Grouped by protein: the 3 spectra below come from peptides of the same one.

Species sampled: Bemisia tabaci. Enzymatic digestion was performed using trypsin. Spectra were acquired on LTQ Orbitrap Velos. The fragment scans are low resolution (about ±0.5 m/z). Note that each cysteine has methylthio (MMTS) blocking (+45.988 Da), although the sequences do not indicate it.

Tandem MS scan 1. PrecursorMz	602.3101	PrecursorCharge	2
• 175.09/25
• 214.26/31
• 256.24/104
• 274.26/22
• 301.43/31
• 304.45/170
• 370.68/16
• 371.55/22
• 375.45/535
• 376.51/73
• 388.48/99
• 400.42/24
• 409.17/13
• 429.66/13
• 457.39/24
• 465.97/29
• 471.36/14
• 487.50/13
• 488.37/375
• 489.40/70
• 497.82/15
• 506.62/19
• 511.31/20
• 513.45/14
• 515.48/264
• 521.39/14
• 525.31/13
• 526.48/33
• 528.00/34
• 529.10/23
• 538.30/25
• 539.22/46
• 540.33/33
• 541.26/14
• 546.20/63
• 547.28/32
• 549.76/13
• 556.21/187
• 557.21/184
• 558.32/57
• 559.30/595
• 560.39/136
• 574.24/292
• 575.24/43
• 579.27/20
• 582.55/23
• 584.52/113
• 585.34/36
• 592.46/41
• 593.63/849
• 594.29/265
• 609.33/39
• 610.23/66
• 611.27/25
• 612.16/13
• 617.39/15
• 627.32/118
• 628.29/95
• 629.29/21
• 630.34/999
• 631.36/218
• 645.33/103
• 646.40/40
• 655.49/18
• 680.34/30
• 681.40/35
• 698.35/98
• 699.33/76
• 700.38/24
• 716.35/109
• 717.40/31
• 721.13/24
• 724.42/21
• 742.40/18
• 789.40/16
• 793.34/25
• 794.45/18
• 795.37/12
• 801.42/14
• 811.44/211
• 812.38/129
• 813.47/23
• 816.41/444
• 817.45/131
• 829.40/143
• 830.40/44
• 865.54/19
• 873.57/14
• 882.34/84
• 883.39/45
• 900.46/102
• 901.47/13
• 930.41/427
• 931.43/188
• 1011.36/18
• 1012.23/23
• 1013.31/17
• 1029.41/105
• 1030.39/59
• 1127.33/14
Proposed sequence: SSVNWAALAER
Assignment confidence: very strong
Peak assignments: y4 (488.37); y5 +A (559.30); y6 +A (630.34); y7 +W (816.41); y8 +N (930.41); y9++ +V (515.48); b3 +SSV (274.26); b5 +NW (574.24); b6 +A (645.33); b7 +A (716.35); b8 +L (829.40); b9 +A (900.46); b3-H2O (256.24); b5-H2O (556.21); b6-H2O (627.32); b7-H2O (698.35); b8-H2O (811.44); b9-H2O (882.34); b10 or y9 (1029.41); prec-H2O++ (593.63); prec-NH3++ (594.29); y4 13C (489.40); y5 13C (560.39); b5 13C (575.24); y6 13C (631.36); b6 13C (646.40); b7 13C (717.40); y7 13C (817.45); b8 13C (830.40); b9 13C (901.47); y8 13C (931.43)

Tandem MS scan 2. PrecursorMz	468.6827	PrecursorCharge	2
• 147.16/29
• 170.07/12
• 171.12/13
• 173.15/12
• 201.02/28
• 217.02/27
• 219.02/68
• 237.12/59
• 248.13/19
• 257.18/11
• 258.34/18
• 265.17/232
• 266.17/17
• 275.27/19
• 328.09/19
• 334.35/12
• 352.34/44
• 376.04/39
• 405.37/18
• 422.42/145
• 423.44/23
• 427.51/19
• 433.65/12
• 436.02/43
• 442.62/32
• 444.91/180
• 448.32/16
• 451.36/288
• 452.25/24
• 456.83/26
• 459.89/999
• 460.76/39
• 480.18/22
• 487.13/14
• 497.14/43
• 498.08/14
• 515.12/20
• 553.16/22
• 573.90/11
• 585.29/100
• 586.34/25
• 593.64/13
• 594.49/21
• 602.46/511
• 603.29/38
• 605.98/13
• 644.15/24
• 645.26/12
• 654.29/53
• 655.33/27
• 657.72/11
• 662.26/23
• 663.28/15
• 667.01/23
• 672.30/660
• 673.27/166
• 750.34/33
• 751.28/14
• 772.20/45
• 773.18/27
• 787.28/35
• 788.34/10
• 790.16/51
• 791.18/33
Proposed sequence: CDSYFQK
Assignment confidence: very strong
Peak assignments: y1 +K (147.16); y3 +FQ (422.42); y4 +Y (585.29); y5 +S (672.30); y6 +D (787.28); b2 +CD (265.17); b5 +SYF (662.26); b6 +Q (790.16); y5-H2O (654.29); b4-H2O (497.14); b5-H2O (644.15); b6-H2O (772.20); a2 (237.12); prec-H2O++ (459.89); y3 13C (423.44); b4-H2O 13C (498.08); y4 13C (586.34); b5-H2O 13C (645.26); y5 13C (673.27); y6 13C (788.34); b6 13C (791.18)

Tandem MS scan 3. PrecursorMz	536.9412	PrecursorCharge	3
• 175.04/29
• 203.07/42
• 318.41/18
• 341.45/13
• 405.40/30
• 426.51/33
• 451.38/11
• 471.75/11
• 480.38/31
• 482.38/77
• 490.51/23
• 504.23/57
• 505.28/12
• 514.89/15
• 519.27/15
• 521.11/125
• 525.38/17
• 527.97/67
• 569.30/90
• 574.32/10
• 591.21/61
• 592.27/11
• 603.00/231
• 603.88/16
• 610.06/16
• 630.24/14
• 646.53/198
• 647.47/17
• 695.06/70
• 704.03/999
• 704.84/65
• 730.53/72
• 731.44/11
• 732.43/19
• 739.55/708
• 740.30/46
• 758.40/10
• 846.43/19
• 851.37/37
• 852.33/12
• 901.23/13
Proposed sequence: MADSPQKPEFLAFK
Assignment confidence: very strong
Peak assignments: y7 (851.37); y7++ (426.51); y8++ +K (490.51); y10++ +PQ (603.00); y11++ +S (646.53); y12++ +D (704.03); y13++ +A (739.55); b2 +MA (203.07); b4 +DS (405.40); y12-H2O++ (695.06); a2 (175.04); y7 13C (852.33)

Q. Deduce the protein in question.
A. ATP synthase subunit d, mitochondrial (BEMITA_LOCUS1298, A0A9N9ZY25).

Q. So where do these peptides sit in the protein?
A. SSVNWAALAER (9-19), MADSPQKPEFLAFK (20-33), CDSYFQK (36-42).

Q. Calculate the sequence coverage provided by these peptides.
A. 18% of the sequence (32 out of 181 residues).